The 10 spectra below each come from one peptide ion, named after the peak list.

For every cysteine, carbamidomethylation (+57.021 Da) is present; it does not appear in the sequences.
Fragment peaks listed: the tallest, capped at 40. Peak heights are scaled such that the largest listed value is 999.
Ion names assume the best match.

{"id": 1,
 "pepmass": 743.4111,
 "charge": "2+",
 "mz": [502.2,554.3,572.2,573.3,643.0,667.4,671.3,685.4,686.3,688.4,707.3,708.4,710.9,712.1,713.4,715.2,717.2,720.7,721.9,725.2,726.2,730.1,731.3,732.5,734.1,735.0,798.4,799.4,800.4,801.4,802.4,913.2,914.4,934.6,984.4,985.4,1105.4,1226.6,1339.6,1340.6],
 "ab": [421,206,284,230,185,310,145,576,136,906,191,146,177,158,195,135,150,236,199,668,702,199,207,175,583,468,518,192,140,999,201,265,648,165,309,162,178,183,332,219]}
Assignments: 502.2 -> y4, 554.3 -> b5-H2O, 572.2 -> b5, 667.4 -> b6-H2O, 671.3 -> y6-NH3, 685.4 -> b6, 686.3 -> b6 13C, 688.4 -> y6, 734.1 -> precursor-H2O^2, 798.4 -> b7, 799.4 -> b7 13C, 801.4 -> y7, 802.4 -> y7 13C, 913.2 -> b8, 914.4 -> y8, 984.4 -> b9, 985.4 -> b9 13C, 1226.6 -> b11, 1339.6 -> b12, 1340.6 -> b12 13C
Putative peptide: SLEELLLDANQLK 99%
Cleavages seen: 7 of 12
Order not fixed by the main ion series: S1-L5, N10-Q11

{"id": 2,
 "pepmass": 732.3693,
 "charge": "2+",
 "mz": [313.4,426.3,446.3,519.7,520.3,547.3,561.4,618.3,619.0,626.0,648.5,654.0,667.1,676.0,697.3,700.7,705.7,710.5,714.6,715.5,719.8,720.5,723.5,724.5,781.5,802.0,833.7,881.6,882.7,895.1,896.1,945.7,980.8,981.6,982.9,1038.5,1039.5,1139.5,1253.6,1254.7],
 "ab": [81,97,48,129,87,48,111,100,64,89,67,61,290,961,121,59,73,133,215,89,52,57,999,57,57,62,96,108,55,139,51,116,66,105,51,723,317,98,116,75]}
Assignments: 426.3 -> b4, 446.3 -> y4, 519.7 -> y9^2, 547.3 -> y5, 561.4 -> y10-H2O^2, 618.3 -> y11-H2O^2, 667.1 -> y12-H2O^2, 676.0 -> y12^2, 723.5 -> precursor-H2O^2, 781.5 -> y7, 1038.5 -> y9, 1039.5 -> y9 13C, 1139.5 -> y10, 1253.6 -> y11, 1254.7 -> y11 13C
Putative peptide: IPNTPCSFTGTLR 99%
Cleavages seen: 7 of 12
Order not fixed by the main ion series: P5-C6, S7-F8, G10-R13

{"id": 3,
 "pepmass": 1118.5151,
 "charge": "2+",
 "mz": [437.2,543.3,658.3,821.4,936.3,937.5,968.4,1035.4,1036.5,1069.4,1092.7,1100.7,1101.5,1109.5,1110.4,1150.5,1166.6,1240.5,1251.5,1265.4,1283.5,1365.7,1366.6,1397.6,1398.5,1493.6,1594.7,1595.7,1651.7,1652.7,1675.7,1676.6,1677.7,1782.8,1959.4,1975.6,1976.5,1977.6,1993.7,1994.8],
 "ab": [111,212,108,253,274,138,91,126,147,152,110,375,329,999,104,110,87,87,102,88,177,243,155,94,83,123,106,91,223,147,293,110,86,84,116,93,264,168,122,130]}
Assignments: 437.2 -> b4-NH3, 543.3 -> y4, 658.3 -> y5, 821.4 -> y6, 936.3 -> y7, 937.5 -> y7 13C, 968.4 -> b9-NH3, 1035.4 -> y8, 1069.4 -> b10-NH3, 1109.5 -> precursor-H2O^2, 1150.5 -> y9, 1251.5 -> y10, 1283.5 -> b12-NH3, 1365.7 -> y11, 1366.6 -> y11 13C, 1397.6 -> b13-H2O, 1493.6 -> y12, 1594.7 -> y13, 1595.7 -> y13 13C, 1651.7 -> y14, 1652.7 -> y14 13C, 1675.7 -> b15-H2O, 1782.8 -> y15
Putative peptide: QPVEMGTQNTDVDYDWIPK 99%
Cleavages seen: 12 of 18
Order not fixed by the main ion series: Q1-E4, W16-K19

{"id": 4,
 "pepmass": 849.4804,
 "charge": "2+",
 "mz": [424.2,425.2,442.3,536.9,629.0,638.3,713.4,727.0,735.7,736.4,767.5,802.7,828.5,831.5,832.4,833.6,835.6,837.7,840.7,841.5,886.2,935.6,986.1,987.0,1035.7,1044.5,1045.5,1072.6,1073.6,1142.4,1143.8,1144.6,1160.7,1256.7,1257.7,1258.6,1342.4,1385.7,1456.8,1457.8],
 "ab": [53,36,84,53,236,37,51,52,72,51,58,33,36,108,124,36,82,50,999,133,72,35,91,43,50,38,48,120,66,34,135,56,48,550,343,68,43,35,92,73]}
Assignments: 424.2 -> b4-H2O, 442.3 -> b4, 536.9 -> y10^2, 629.0 -> y12^2, 713.4 -> y7, 840.7 -> precursor-H2O^2, 886.2 -> b8, 1072.6 -> y10, 1073.6 -> y10 13C, 1256.7 -> y12, 1257.7 -> y12 13C, 1385.7 -> y13, 1456.8 -> y14, 1457.8 -> y14 13C
Putative peptide: QIAEPSPYVVLSLGPK 90%
Cleavages seen: 6 of 15
Order not fixed by the main ion series: Q1-I2, P5-S6, P7-Y8, V10-K16

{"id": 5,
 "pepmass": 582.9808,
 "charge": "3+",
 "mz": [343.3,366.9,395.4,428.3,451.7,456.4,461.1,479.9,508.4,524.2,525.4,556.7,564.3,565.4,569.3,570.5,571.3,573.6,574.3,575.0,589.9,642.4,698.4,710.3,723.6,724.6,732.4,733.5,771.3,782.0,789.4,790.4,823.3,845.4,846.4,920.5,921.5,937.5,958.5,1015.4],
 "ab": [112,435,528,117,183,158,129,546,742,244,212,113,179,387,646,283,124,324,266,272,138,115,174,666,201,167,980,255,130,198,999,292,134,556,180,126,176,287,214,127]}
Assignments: 366.9 -> y7^2, 395.4 -> y8^2, 451.7 -> y9^2, 479.9 -> b9^2, 508.4 -> b10^2, 556.7 -> b11^2, 569.3 -> b6, 570.5 -> b6 13C, 589.9 -> y11^2, 698.4 -> b7, 732.4 -> y7, 733.5 -> y7 13C, 782.0 -> y15^2, 789.4 -> y8, 790.4 -> y8 13C, 845.4 -> b8, 846.4 -> b8 13C, 958.5 -> b9, 1015.4 -> b10
Putative peptide: LADIGVEFIGPSSNSIK 99%
Cleavages seen: 7 of 16
Order not fixed by the main ion series: L1-A2, D3-V6, S12-K17

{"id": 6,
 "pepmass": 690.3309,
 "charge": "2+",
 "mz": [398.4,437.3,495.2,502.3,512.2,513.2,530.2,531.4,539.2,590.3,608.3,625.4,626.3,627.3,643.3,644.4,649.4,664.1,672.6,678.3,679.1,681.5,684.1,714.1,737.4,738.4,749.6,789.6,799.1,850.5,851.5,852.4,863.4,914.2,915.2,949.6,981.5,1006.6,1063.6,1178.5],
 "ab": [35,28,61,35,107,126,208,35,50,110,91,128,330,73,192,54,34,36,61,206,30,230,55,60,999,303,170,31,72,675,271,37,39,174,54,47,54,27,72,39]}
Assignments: 502.3 -> a6, 512.2 -> b6-H2O, 513.2 -> b6-NH3, 530.2 -> b6, 531.4 -> b6 13C, 539.2 -> y5, 590.3 -> y12^2, 625.4 -> b7-H2O, 626.3 -> b7-NH3, 627.3 -> b7-NH3 13C, 643.3 -> b7, 644.4 -> b7 13C, 681.5 -> precursor-H2O^2, 737.4 -> y7, 738.4 -> y7 13C, 850.5 -> y8, 851.5 -> y8 13C, 949.6 -> y9, 1006.6 -> y10, 1063.6 -> y11, 1178.5 -> y12
Putative peptide: NSDGGVLPTGSYGR 99%
Cleavages seen: 7 of 13
Order not fixed by the main ion series: N1-S2, P8-T9, G10-R14

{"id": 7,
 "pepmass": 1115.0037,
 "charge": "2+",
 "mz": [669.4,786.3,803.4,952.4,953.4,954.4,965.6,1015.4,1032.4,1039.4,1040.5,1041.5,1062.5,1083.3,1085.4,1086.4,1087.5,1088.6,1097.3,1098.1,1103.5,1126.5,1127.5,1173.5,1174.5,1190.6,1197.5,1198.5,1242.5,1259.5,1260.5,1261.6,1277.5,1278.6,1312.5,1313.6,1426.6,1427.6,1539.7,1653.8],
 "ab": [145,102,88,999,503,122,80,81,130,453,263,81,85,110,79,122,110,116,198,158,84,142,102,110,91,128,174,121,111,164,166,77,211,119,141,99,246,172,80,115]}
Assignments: 669.4 -> y5, 786.3 -> b7-NH3, 803.4 -> b7, 952.4 -> y8, 953.4 -> y8 13C, 965.6 -> y17^2, 1015.4 -> b9-NH3, 1032.4 -> b9, 1039.4 -> y9, 1040.5 -> y9 13C, 1085.4 -> b10-H2O, 1086.4 -> b10-NH3, 1103.5 -> b10, 1126.5 -> y10, 1127.5 -> y10 13C, 1173.5 -> b11-NH3, 1174.5 -> b11-NH3 13C, 1190.6 -> b11, 1197.5 -> y11, 1198.5 -> y11 13C, 1259.5 -> b12-H2O, 1260.5 -> b12-NH3, 1261.6 -> b12-NH3 13C, 1277.5 -> b12, 1278.6 -> b12 13C, 1312.5 -> y12, 1313.6 -> y12 13C, 1426.6 -> y13, 1427.6 -> y13 13C, 1539.7 -> y14, 1653.8 -> y15
Putative peptide: ALDFENLNDASSPGEFLM(ox)DK 99%
Cleavages seen: 10 of 19
Order not fixed by the main ion series: A1-D3, F4-E5, P13-E15, F16-K20

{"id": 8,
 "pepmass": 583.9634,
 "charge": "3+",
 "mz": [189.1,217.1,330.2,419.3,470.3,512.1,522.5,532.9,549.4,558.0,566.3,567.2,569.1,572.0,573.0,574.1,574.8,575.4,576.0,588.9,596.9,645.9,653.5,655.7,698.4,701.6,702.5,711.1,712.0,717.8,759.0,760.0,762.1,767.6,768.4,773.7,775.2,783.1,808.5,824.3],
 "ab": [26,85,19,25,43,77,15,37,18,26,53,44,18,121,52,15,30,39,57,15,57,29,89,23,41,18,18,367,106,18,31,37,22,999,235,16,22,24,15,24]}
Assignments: 189.1 -> a2, 217.1 -> b2, 419.3 -> y6^2, 532.9 -> y8^2, 596.9 -> y9^2, 653.5 -> y10^2, 711.1 -> y11^2, 767.6 -> y12^2
Putative peptide: SEIDLQNIKDQYQR 90%
Cleavages seen: 6 of 13
Order not fixed by the main ion series: S1-E2, N7-I8, K9-R14

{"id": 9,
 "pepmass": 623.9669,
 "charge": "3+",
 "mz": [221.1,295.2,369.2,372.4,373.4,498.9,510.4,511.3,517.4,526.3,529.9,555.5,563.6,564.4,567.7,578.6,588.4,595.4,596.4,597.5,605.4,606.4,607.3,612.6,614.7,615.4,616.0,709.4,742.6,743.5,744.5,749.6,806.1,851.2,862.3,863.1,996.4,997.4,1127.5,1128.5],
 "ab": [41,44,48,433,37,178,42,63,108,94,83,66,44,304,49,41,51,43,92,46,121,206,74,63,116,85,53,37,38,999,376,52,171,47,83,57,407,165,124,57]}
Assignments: 372.4 -> y6^2, 498.9 -> b9^2, 555.5 -> b10-H2O^2, 564.4 -> b10^2, 709.4 -> b6, 743.5 -> y6, 744.5 -> y6 13C, 749.6 -> b13^2, 806.1 -> b14^2, 862.3 -> b15^2 or y15-H2O^2, 996.4 -> b9, 997.4 -> b9 13C, 1127.5 -> b10, 1128.5 -> b10 13C
Putative peptide: QQTFGFDDGMPCILLK 90%
Cleavages seen: 5 of 15
Order not fixed by the main ion series: Q1-F6, D7-G9, P11-I13, L15-K16

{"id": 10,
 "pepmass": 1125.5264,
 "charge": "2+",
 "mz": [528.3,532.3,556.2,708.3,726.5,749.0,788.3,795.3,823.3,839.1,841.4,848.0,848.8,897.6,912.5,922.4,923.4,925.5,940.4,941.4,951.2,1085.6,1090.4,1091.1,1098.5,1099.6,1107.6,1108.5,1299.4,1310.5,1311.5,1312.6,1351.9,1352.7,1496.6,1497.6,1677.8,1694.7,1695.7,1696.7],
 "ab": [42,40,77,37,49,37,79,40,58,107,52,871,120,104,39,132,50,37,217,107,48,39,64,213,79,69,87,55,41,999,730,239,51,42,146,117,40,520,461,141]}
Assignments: 528.3 -> a5, 532.3 -> y4, 556.2 -> b5, 726.5 -> a7, 749.0 -> y11^2, 788.3 -> y6, 848.0 -> y13^2, 897.6 -> y14^2, 912.5 -> a8, 922.4 -> b8-H2O, 940.4 -> b8, 941.4 -> b8 13C, 951.2 -> y7, 1098.5 -> y8, 1099.6 -> y8 13C, 1299.4 -> b11, 1310.5 -> y10, 1311.5 -> y10 13C, 1496.6 -> y11, 1497.6 -> y11 13C, 1677.8 -> y13-NH3, 1694.7 -> y13, 1695.7 -> y13 13C
Putative peptide: LLDDVPTWPDFYQQNENR 90%
Cleavages seen: 8 of 17
Order not fixed by the main ion series: L1-D4, P6-T7, P9-D10, N15-R18

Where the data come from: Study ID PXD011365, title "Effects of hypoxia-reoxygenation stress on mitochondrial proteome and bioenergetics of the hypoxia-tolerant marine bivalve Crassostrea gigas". Taxonomy: Magallana gigas. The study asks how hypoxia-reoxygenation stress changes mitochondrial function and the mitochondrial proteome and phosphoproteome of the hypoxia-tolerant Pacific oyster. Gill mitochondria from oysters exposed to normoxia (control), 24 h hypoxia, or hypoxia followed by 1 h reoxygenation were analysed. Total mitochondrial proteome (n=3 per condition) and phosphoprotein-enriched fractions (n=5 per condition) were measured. Proteins were cut into peptides with trypsin. Fragments were measured at unit resolution, so match them within 0.5 m/z.